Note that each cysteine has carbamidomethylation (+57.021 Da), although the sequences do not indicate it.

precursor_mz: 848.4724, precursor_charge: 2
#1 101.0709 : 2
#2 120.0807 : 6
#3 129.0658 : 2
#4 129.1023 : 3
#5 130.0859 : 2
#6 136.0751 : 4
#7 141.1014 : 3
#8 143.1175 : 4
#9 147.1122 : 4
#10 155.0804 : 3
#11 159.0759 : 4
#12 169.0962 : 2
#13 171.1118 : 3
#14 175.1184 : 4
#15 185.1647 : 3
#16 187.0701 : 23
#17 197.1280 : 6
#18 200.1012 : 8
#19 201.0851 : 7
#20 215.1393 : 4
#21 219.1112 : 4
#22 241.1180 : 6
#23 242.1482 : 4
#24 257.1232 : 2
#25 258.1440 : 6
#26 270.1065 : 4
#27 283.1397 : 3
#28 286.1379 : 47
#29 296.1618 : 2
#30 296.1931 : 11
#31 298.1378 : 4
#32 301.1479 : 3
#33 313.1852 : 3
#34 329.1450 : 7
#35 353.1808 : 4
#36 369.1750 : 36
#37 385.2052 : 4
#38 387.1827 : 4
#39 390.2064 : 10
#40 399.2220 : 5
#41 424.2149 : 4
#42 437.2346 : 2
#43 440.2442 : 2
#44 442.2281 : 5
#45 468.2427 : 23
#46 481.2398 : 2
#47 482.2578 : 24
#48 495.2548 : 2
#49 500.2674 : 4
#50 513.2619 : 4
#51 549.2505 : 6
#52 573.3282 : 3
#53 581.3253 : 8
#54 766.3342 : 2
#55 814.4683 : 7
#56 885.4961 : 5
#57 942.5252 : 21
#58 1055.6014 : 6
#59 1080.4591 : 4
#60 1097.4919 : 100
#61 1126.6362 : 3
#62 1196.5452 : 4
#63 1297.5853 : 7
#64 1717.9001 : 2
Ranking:
- GAAELQAIGAGALNQAIK (90%)
Calculated mass: 1694.9315 Da; Mass error: -0.8 ppm; Explained intensity: 17%; Measured neutral mass: 1694.930 Da
Matched peaks: {"101.0709": "a2", "129.0658": "b2", "129.1023": "y1-H2O", "130.0859": "y1-NH3", "147.1122": "y1", "200.1012": "b3", "301.1479": "a4", "329.1450": "b4", "424.2149": "b5-H2O", "442.2281": "b5", "573.3282": "y5", "814.4683": "y8", "885.4961": "y9", "942.5252": "y10", "1055.6014": "y11", "1126.6362": "y12"}

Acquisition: Digestion of the proteins employed trypsin. Run on Q Exactive. These are deconvoluted peaks, so an ion of higher charge, the precursor included, can appear at its 1+ m/z.